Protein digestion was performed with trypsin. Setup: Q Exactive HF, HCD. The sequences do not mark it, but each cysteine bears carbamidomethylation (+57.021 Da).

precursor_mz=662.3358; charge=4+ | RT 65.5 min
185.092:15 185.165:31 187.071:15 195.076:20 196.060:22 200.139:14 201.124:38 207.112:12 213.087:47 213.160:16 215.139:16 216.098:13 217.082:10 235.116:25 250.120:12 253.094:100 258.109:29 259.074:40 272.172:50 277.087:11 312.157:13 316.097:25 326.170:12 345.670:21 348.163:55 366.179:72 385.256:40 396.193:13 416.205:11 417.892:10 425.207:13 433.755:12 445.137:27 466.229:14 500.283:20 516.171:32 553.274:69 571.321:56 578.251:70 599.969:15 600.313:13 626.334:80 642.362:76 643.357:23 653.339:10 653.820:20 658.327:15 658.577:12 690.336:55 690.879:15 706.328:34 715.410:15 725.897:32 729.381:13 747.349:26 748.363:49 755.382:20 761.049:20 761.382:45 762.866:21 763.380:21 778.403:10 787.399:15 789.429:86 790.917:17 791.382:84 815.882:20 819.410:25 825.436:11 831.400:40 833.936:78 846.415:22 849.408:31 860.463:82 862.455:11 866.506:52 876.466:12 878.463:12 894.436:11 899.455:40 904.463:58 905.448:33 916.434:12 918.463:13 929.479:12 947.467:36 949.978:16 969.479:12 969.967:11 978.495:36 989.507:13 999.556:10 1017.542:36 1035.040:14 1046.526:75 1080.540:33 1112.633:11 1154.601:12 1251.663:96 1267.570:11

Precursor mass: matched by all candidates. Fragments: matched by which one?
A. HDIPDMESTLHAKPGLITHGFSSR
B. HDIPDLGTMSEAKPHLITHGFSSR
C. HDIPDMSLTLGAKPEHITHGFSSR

It's B: HDIPDLGTMSEAKPHLITHGFSSR.

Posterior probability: 0.99
Fragment ions: internal PD-CO 185.092, internal AK 200.139, internal PD 213.087, internal IT 215.139, internal SE 217.082, b2 253.094, internal DIP 326.170, y6++ 345.670, b3-H2O 348.163, b3 366.179, y7++ 396.193, b8-H2O++ 416.205, y11+++ 417.892, b8++ 425.207, y5 553.274, b5 578.251, y16+++ 599.969, y11++ 626.334, y6 690.336, y13++ 725.897, b7 748.363, y21+++ 761.049, y21+++ iso1 761.382, y7 791.382, y15-NH3++ 825.436, b8-H2O 831.400, y15++ 833.936, b8 849.408, y16++ 899.455, y8 904.463, y17++ 949.978, y18-H2O++ 969.479, y18-NH3++ 969.967, y18++ 978.495, y9 1017.542, y19++ 1035.040, y10 1154.601, y11 1251.663, b12 1267.570